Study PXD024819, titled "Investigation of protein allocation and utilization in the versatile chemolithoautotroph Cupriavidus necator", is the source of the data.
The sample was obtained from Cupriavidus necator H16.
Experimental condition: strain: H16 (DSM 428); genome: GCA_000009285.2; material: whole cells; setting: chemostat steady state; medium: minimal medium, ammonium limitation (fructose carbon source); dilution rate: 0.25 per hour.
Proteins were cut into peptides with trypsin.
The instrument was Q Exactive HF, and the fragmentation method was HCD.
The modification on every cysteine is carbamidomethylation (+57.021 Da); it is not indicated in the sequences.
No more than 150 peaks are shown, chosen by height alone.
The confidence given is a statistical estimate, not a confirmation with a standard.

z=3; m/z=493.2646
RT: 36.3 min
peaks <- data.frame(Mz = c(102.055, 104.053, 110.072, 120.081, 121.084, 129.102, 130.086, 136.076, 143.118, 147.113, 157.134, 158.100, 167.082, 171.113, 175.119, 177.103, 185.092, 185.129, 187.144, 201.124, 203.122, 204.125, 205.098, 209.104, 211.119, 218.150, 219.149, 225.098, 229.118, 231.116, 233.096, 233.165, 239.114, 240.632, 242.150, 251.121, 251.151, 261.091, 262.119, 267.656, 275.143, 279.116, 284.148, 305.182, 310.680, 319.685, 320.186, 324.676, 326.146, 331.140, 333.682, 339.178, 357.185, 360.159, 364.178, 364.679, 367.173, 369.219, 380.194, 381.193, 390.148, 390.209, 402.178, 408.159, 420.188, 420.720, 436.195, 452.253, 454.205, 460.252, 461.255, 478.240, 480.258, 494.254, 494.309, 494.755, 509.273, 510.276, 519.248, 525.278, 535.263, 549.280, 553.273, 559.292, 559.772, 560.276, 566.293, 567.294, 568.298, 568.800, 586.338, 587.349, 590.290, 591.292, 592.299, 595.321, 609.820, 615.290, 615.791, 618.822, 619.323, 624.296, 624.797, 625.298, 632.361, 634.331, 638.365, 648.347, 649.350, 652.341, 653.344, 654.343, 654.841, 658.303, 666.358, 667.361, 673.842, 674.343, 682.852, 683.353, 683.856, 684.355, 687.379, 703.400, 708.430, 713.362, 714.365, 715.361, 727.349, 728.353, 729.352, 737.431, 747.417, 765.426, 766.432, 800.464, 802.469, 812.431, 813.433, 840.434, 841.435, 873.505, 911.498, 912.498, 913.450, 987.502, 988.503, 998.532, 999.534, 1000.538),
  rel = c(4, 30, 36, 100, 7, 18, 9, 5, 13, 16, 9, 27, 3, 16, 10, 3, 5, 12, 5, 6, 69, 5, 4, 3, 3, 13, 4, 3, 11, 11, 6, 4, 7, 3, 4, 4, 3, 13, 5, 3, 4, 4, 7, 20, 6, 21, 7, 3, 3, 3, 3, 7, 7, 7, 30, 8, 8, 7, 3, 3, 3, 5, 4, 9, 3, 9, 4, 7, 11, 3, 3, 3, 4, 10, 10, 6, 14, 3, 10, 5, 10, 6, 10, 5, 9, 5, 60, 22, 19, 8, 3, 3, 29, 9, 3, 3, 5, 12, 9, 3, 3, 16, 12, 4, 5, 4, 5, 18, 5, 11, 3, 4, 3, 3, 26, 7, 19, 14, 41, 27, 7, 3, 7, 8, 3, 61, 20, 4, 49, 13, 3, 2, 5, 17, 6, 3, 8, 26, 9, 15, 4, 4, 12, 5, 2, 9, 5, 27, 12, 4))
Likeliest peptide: LGATHSVVFGGFSAK
How sure: very strong
Molecular formula: C68H104N18O19 | Error: -0.4 ppm | Matched intensity: 52% | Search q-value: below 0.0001 | Precursor neutral mass: 1476.772 Da | Residues whose order the peaks leave open: T4-H5
Fragment matches: y1 +K = 147.113 | y2 +A = 218.150 | y3 +S = 305.182 | y4 +F = 452.253 | y5 +G = 509.273 | y6 +G = 566.293 | y7 +F = 713.362 | y7²⁺ = 357.185 | y8 +V = 812.431 | y9 +V = 911.498 | y10 +S = 998.532 | y12²⁺ +TH = 618.822 | y13²⁺ +A = 654.343 | y14²⁺ +G = 682.852 | b2 +LG = 171.113 | b3 +A = 242.150 | b5 +TH = 480.258 | b5²⁺ = 240.632 | b6²⁺ +S = 284.148 | b7 +V = 666.358 | b7²⁺ = 333.682 | b8 +V = 765.426 | y1-H2O = 129.102 | y1-NH3 = 130.086 | y2-NH3 = 201.124 | y11-H2O²⁺ = 559.292 | y12-H2O²⁺ = 609.820 | y14-H2O²⁺ = 673.842 | b6-H2O = 549.280 | b6-H2O²⁺ = 275.143 | b7-H2O = 648.347 | b7-H2O²⁺ = 324.676 | b8-H2O = 747.417 | a2 = 143.118 | a7 = 638.365 | a8 = 737.431 | internal FG-CO = 177.103 | internal FG = 205.098 | internal TH-CO = 211.119 | internal HS = 225.098 | internal TH = 239.114 | internal FGG = 262.119 | internal THS = 326.146 | internal GATH = 367.173 | imm H = 110.072 | imm F = 120.081 | imm F iso1 = 121.084 | y5 iso1 = 510.276 | y6 iso1 = 567.294 | y12²⁺ iso1 = 619.323 | b7-H2O iso1 = 649.350 | y13²⁺ iso1 = 654.841 | b7 iso1 = 667.361 | y14-H2O²⁺ iso1 = 674.343 | y14²⁺ iso1 = 683.353 | y14²⁺ iso2 = 683.856 | y14²⁺ iso3 = 684.355 | y7 iso1 = 714.365 | b8 iso1 = 766.432 | y8 iso1 = 813.433 | y9 iso1 = 912.498 | y10 iso1 = 999.534 | y10 iso2 = 1000.538
Looks chimeric with: IAVAIGDVTK, charge 2, m/z 493.80; its peaks: b2 = 185.129 | y6 = 632.361 | y7 = 703.400 | y8 = 802.469 | y9 = 873.505